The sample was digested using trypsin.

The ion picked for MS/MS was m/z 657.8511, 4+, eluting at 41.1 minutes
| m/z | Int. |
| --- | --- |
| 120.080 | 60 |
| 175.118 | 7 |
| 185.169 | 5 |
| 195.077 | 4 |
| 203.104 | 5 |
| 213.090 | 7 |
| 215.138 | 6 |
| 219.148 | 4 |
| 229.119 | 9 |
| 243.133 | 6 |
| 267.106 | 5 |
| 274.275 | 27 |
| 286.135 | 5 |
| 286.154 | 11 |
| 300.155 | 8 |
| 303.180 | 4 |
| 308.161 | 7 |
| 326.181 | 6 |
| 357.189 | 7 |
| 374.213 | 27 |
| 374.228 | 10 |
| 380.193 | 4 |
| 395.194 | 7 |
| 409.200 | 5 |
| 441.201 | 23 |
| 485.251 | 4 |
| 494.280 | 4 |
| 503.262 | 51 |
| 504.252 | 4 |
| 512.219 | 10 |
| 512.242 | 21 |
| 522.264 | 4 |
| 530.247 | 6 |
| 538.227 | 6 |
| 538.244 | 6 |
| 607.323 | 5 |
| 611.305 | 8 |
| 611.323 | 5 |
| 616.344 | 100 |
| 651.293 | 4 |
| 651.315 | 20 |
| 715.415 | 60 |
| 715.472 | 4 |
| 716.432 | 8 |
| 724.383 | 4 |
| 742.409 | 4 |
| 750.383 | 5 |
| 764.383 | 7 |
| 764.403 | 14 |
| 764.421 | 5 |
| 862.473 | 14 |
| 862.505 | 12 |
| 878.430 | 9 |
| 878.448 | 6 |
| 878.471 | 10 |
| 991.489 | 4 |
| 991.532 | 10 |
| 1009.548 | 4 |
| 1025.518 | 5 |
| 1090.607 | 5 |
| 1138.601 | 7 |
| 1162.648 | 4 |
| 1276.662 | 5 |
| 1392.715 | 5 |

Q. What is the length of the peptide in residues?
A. 23 amino acid residues.

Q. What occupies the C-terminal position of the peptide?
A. Arginine (R)

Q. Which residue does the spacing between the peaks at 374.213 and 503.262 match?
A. A residue mass of 129.043, that of glutamate (E), matches the observed gap of 129.049.

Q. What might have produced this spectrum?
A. ETLDAVIGDVHELINFFVIEAQR
Confidence in the match: very strong

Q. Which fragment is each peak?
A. y1 +R (175.12) | y2 +Q (303.18) | y3 +A (374.21) | y4 +E (503.26) | y5 +I (616.34) | y6 +V (715.42) | y7 +F (862.47) | y8 +F (1009.55) | b5 (530.25) | b7 +VI (742.41) | b13 (1392.72) | y2-17 (286.15) | y3-17 (357.19) | y4-18 (485.25) | y5-17^2+ (300.16) | y8-18 (991.53) | b2-18 (213.09) | b4-18 (441.20) | b5-18 (512.24) | b6-18 (611.31) | b7-18 (724.38) | a2 (203.10) | int(LD) (229.12) | int(EL) (243.13) | int(HEL) (380.19) | imm. F (120.08)

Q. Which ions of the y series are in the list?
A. y1, y2, y3, y4, y5, y6, y7 and y8.

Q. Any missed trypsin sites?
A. No missed cleavages.

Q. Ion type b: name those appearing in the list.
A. b5, b7 and b13.

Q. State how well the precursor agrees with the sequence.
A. The error is +6.0 ppm relative to the theoretical m/z of 657.8472.